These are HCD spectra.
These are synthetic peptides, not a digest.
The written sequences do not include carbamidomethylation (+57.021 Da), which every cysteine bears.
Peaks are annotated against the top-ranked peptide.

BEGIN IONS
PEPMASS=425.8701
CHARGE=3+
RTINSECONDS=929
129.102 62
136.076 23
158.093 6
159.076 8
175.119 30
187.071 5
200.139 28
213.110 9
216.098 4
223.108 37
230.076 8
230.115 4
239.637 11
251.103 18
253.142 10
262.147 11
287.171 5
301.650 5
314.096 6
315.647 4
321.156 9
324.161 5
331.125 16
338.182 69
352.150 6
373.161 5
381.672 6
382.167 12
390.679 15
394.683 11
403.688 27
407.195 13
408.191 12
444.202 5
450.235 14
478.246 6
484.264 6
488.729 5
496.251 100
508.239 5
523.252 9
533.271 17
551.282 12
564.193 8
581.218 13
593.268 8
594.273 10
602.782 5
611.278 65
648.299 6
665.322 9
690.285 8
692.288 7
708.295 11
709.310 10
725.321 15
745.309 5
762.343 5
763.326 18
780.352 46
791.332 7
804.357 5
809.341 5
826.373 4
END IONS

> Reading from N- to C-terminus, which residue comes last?
That is arginine (R).

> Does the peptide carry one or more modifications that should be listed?
No.

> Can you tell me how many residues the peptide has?
The peptide has 11 residues.

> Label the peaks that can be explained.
[(136.076, "immonium Y"), (158.093, "y1-NH3"), (159.076, "AS internal"), (175.119, "y1"), (187.071, "DA internal"), (200.139, "b2"), (213.110, "y3²⁺"), (216.098, "TN internal"), (223.108, "SY-CO internal"), (230.076, "ND internal"), (251.103, "SY internal"), (287.171, "b3"), (321.156, "y2-NH3"), (324.161, "b6-H2O²⁺"), (331.125, "TND internal"), (338.182, "y2"), (352.150, "SYT internal"), (381.672, "b7-H2O²⁺"), (382.167, "b7-NH3²⁺"), (390.679, "b7²⁺"), (408.191, "y3-NH3"), (450.235, "b4"), (496.251, "y4"), (533.271, "b5-H2O"), (551.282, "b5"), (593.268, "y5-H2O"), (594.273, "y10-NH3²⁺"), (602.782, "y10²⁺"), (611.278, "y5"), (648.299, "b6-NH3"), (665.322, "b6"), (708.295, "y6-NH3"), (725.321, "y6"), (762.343, "b7-H2O"), (763.326, "b7-NH3"), (780.352, "b7"), (809.341, "y7-NH3"), (826.373, "y7")]

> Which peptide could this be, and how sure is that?
AKSYTNDASYR
Match confidence: 99%

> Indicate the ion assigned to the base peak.
Ion: y4. m/z: 496.251. Corresponds to the last 4 residues (ASYR), charge 1+.

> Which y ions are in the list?
y1, y2, y3, y4, y5, y6, y7 and y10.

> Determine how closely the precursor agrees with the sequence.
The error is -0.5 ppm relative to the theoretical m/z of 425.8703.